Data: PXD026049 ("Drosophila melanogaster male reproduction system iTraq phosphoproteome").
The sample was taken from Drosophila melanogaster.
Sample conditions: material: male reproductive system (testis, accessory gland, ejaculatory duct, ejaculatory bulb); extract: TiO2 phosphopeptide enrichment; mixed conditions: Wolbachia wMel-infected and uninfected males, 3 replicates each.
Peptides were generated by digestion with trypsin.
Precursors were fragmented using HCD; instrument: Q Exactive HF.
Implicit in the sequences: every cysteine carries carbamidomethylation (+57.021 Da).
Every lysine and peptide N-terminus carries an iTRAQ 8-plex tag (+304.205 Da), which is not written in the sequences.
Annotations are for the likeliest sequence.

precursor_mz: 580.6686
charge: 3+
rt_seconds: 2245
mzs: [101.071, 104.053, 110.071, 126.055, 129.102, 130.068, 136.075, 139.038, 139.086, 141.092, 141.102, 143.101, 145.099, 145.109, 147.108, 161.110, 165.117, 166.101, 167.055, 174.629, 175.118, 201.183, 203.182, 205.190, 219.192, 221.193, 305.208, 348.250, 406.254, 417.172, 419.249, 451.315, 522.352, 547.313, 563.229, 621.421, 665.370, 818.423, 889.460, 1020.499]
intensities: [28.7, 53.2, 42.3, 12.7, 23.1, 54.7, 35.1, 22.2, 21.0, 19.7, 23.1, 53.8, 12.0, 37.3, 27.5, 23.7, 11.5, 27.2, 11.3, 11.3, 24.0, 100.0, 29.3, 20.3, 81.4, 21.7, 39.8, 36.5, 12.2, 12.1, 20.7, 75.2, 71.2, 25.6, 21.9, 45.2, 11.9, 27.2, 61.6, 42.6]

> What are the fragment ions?
451.315 y1, 522.352 y2, 621.421 y3, 419.249 b1, 547.313 b3, 818.423 b6, 889.460 b7, 1020.499 b8, 104.053 M immonium, 305.208 whole tag

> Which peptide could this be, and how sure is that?
1) NAGVDGAMVVAK: 99%

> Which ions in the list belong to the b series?
b1, b3, b6, b7 and b8.